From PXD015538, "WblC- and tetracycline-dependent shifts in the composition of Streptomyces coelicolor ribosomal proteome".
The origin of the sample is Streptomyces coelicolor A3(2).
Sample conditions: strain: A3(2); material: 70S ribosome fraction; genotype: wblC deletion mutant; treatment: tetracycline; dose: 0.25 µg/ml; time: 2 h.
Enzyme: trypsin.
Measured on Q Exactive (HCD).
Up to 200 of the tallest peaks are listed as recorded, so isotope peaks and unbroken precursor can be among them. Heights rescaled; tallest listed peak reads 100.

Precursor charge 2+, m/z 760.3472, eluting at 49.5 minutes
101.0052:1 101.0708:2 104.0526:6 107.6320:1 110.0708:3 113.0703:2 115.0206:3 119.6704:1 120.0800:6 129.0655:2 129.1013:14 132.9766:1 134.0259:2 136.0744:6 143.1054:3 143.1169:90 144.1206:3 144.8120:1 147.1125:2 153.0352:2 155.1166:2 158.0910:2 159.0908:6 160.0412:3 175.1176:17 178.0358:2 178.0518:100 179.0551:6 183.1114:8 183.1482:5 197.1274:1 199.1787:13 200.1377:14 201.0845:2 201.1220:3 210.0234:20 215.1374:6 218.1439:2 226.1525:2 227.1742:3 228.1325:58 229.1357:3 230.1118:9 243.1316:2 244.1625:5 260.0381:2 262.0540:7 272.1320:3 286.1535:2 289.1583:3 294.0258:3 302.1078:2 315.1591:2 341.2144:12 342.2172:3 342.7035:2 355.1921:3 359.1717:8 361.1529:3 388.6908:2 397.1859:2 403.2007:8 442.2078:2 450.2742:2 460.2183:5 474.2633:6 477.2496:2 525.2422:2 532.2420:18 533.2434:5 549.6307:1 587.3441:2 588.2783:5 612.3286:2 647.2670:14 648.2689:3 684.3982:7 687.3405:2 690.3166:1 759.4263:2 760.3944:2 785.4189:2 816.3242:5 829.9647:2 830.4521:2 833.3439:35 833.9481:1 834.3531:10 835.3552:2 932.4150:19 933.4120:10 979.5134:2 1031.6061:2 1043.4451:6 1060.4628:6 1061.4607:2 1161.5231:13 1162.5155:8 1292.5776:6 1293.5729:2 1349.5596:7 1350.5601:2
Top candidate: [+57.0215]-LGMTQVWDENNR
Match confidence: 0.75
Measured neutral mass: 1518.680 Da
Annotated peaks:
* 101.0708 = Imm-Q
* 104.0526 = Imm-M
* 143.1169 = a1
* 144.1206 = a1 isotope
* 158.0910 = y1-NH3
* 159.0908 = Imm-W
* 175.1176 = y1
* 200.1377 = a2
* 228.1325 = b2
* 229.1357 = b2 isotope
* 230.1118 = internal TQ
* 272.1320 = y2-NH3
* 286.1535 = internal VW
* 289.1583 = y2
* 359.1717 = b3
* 361.1529 = internal MTQ
* 403.2007 = y3
* 442.2078 = b4-H2O
* 460.2183 = b4
* 532.2420 = y4
* 533.2434 = y4 isotope
* 588.2783 = b5
* 647.2670 = y5
* 648.2689 = y5 isotope
* 687.3405 = b6
* 816.3242 = y6-NH3
* 833.3439 = y6
* 834.3531 = y6 isotope
* 835.3552 = y6 2nd isotope
* 932.4150 = y7
* 933.4120 = y7 isotope
* 1043.4451 = y8-NH3
* 1060.4628 = y8
* 1061.4607 = y8 isotope
* 1161.5231 = y9
* 1349.5596 = y11
* 1350.5601 = y11 isotope